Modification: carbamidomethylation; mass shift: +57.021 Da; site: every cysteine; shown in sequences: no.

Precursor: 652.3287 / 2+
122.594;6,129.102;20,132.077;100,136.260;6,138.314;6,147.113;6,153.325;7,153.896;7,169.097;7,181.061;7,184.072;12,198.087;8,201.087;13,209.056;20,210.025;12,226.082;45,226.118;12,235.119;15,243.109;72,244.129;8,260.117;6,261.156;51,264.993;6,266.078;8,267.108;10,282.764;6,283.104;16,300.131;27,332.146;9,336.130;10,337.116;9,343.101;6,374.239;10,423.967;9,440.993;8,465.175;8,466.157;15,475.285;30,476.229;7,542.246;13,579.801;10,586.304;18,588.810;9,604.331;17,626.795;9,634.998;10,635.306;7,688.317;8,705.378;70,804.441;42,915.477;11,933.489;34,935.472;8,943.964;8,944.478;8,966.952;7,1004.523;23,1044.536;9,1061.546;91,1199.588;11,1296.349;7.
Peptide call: NQGAEVTETINK [0.99]
Modifications: none
Mass error: +1.0 ppm
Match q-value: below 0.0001
Source protein: G patch domain-containing protein 1 homolog (LOC113494288, A0A7E5VJJ0)
Protein positions: 686-697
Species: Trichoplusia ni
Residues whose order the peaks leave open: N1-Q2
Fragment assignments: 129.102 y(1)-H2O; 147.113 y(1); 201.087 internal-AE; 226.082 b(2)-NH3; 243.109 b(2); 244.129 y(2)-NH3; 261.156 y(2); 283.104 b(3)-NH3; 300.131 b(3); 332.146 internal-TET; 374.239 y(3); 475.285 y(4); 586.304 y(11)-H2O²⁺; 604.331 y(5); 705.378 y(6); 804.441 y(7); 915.477 y(8)-H2O; 933.489 y(8); 1004.523 y(9); 1061.546 y(10)

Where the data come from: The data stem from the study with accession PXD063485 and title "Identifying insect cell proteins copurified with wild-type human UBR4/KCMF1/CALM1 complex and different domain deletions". The biological source of the sample is Trichoplusia ni. Complexes overexpressed in High Five cells, purified by HisTrap and size-exclusion chromatography; in-solution urea denaturation, DTT/IAA, digestion with trypsin, LysC or AspN (semi-specific N-terminal search); Orbitrap Exploris 480. Sample details: strain: High Five cells; material: purified recombinant human UBR4/KCMF1/CALM1 complex with copurified insect proteins; extract: HisTrap affinity and size-exclusion purification. The protein sample was treated with trypsin for digestion. For these measurements the instrument was Orbitrap Exploris 480 and fragmentation was done by HCD.